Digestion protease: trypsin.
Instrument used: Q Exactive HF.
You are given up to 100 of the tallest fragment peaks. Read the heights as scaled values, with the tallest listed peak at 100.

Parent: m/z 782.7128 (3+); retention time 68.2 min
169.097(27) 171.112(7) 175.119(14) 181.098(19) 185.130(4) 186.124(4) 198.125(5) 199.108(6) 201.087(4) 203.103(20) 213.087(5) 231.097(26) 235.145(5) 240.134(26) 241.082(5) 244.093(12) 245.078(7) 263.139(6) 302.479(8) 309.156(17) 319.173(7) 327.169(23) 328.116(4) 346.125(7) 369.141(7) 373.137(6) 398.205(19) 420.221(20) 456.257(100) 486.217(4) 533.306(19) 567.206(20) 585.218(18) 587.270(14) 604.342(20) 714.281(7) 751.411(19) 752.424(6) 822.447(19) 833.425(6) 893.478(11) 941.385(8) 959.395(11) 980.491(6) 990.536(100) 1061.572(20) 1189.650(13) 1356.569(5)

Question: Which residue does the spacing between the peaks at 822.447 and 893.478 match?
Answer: The interval measures 71.031 and matches alanine (A), residue mass 71.037.

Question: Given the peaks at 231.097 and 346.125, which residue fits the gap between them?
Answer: They sit 115.028 apart, and that matches aspartate (D) (residue mass 115.027).

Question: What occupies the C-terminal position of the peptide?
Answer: That is arginine (R).

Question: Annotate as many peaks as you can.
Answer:
175.12 → y1 +R
319.17 → y3 +SG
420.22 → y4 +T
533.31 → y5 +L
604.34 → y6 +A
751.41 → y7 +F
822.45 → y8 +A
893.48 → y9 +A
990.54 → y10 +P
1061.57 → y11 +A
231.10 → b2 +TE
346.13 → b3 +D
587.27 → b5 +QL
959.40 → b8 +DEQ
213.09 → b2-H2O
328.12 → b3-H2O
941.39 → b8-H2O
203.10 → a2
169.10 → internal AP
171.11 → internal PT-CO
181.10 → internal PT-H2O
185.13 → internal AL
199.11 → internal PT
240.13 → internal APA
244.09 → internal DQ
245.08 → internal ED
309.16 → internal QPT-H2O
327.17 → internal QPT
373.14 → internal EDQ
398.21 → internal PTQA
486.22 → internal EDQL

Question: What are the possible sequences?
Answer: TEDQLDEQPTQAPAAFALTSGR
ID confidence: 99%

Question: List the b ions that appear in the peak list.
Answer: b2, b3, b5 and b8.

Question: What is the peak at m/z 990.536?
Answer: The ion y10 gives the peak at m/z 990.536; it corresponds to the last 10 residues (PAAFALTSGR), charge 1+.

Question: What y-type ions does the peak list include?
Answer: y1, y3, y4, y5, y6, y7, y8, y9, y10 and y11.

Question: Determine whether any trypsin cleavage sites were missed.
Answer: Missed cleavages: none.